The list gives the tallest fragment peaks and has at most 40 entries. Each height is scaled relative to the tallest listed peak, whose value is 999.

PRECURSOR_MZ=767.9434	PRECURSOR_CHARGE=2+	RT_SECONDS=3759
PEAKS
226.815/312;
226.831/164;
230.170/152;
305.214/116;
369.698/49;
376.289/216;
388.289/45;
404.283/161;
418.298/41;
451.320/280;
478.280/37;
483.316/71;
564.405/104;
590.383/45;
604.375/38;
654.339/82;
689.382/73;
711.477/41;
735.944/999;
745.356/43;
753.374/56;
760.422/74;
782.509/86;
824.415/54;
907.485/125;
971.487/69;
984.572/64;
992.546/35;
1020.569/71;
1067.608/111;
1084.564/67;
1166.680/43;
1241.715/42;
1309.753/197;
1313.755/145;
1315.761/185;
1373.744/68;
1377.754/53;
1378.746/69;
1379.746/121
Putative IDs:
1. (tmtpro)-VM(ox)SDAFIK(tmtpro) | high, 99%
Mods: a TMTpro tag on the N-terminus, oxidation on M2 and a TMTpro tag on K8
Precursor error: +0.0 ppm
Matched intensity: 58%
Backbone bonds with an ion: 6 of 7
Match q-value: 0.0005
Precursor neutral mass: 1533.872 Da
Order not fixed by the main ion series: S3-D4
What each peak is: 735.944 [p-64(2+)] | 451.320 [y1] | 376.289 [a1] | 404.283 [b1] | 907.485 [b6-64] | 305.214 [intact tag] | 1067.608 [y7-64] | 564.405 [y2] | 782.509 [y4] | 760.422 [b5-64] | 689.382 [b4-64] | 1020.569 [b7-64] | 971.487 [b6] | 1084.564 [b7] | 984.572 [y6] | 753.374 [b4] | 824.415 [b5] | 711.477 [y3]

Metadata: Digestion of the proteins employed trypsin. Measured on Orbitrap Fusion Lumos.